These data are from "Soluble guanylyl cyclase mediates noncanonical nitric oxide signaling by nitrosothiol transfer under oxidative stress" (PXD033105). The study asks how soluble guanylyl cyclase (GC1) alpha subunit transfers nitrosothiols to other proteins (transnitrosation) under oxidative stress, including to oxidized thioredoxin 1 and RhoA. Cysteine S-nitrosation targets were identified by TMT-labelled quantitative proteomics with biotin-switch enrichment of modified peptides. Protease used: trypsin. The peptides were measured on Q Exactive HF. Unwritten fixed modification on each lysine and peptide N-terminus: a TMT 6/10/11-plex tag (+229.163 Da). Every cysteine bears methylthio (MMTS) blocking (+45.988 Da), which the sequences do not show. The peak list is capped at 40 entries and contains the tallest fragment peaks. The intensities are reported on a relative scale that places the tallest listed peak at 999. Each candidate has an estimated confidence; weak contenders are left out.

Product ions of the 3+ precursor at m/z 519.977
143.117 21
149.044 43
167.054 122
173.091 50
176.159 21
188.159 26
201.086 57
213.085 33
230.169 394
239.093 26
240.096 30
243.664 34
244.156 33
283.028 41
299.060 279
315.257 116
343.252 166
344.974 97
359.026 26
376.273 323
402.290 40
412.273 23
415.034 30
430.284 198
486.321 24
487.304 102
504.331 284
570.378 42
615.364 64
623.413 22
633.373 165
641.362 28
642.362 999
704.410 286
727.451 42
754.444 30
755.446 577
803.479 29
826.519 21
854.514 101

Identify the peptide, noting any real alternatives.
LSPDIVAEQK - very strong

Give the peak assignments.
173.091 internal AE-28, 201.086 internal AE, 213.085 internal PD, 230.169 cleaved tag, 244.156 y(2)-17^2+, 315.257 a(1), 343.252 b(1), 376.273 y(1), 402.290 a(2), 412.273 b(2)-18, 430.284 b(2), 486.321 y(2)-18, 487.304 y(2)-17, 504.331 y(2), 615.364 y(3)-18, 633.373 y(3), 642.362 b(4), 704.410 y(4), 727.451 a(5), 755.446 b(5), 803.479 y(5), 826.519 a(6), 854.514 b(6)

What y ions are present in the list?
y1, y2, y3, y4 and y5.